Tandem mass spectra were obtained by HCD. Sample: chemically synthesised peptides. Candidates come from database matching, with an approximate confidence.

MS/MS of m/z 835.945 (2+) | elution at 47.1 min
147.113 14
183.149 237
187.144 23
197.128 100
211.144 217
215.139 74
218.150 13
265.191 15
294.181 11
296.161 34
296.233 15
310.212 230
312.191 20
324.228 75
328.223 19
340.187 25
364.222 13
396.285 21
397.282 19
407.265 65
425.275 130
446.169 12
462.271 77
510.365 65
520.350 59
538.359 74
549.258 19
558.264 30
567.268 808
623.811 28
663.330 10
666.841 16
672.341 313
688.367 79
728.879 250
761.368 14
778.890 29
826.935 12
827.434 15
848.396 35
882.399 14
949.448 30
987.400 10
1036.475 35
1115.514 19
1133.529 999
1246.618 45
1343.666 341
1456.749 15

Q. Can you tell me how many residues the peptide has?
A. 15 residues in total.

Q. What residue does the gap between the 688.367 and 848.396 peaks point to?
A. Between the peaks lies a gap of 160.029, matching cysteine (C) with carbamidomethylation, for which the residue mass is 160.031.

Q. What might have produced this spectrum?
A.
* LTLPIPSTC(+57.02)PEPFAK (99%)

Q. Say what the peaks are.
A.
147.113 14 y_1
183.149 237 int(LP-CO)
187.144 23 a_2
197.128 100 b_2-H2O
211.144 217 int(LP)
215.139 74 b_2
218.150 13 y_2
265.191 15 unassigned
294.181 11 int(TLP-H2O)
296.161 34 unassigned
296.233 15 unassigned
310.212 230 b_3-H2O
312.191 20 int(TLP)
324.228 75 int(LPI)
328.223 19 b_3
340.187 25 unassigned
364.222 13 unassigned
396.285 21 unassigned
397.282 19 a_4
407.265 65 b_4-H2O
425.275 130 b_4
446.169 12 int(PSTC(+57.02))
462.271 77 y_4
510.365 65 a_5
520.350 59 b_5-H2O
538.359 74 b_5
549.258 19 unassigned
558.264 30 y_10-H2O++
567.268 808 y_10++
623.811 28 y_11++
663.330 10 y_12-H2O++
666.841 16 unassigned
672.341 313 y_12++
688.367 79 y_6
728.879 250 y_13++
761.368 14 unassigned
778.890 29 unassigned
826.935 12 p-H2O++
827.434 15 p-NH3++
848.396 35 y_7
882.399 14 unassigned
949.448 30 y_8
987.400 10 unassigned
1036.475 35 y_9
1115.514 19 y_10-H2O
1133.529 999 y_10
1246.618 45 y_11
1343.666 341 y_12
1456.749 15 y_13

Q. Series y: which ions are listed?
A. y1, y2, y4, y6, y7, y8, y9, y10, y11, y12 and y13.

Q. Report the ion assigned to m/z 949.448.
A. m/z 949.448: y_8, the last 8 residues (TCPEPFAK), charge 1+.

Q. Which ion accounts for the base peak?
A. At m/z 1133.529 the ion is y_10, which denotes the last 10 residues (PSTCPEPFAK), charge 1+.

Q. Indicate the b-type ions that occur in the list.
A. b2, b3, b4 and b5.